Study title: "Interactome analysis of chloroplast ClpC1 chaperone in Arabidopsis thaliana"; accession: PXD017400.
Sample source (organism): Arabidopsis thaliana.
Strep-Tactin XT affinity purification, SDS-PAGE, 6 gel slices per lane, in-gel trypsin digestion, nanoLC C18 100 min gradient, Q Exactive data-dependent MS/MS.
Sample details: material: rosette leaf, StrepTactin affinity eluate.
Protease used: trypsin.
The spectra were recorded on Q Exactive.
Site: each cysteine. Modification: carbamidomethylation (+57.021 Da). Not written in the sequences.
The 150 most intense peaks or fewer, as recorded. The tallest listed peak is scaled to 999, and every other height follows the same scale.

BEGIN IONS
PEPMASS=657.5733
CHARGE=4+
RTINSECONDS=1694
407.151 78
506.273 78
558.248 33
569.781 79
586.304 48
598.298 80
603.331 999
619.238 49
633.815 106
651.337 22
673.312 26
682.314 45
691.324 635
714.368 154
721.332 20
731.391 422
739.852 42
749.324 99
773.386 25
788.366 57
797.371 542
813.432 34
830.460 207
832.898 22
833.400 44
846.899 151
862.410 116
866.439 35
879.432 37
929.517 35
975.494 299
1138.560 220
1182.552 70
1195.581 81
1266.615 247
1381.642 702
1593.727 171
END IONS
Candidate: GGGGGYLAVSSPVSGDKAYASENEVQK (0.60); another sequence or form (0.40)
Precursor neutral mass: 2626.264 Da
Matched peaks: y12+ 1381.642; y12++ 691.324; y11+ 1266.615; b19++ 862.410; y11++ 633.815; y12-H2O++ 682.314; y7+ 833.400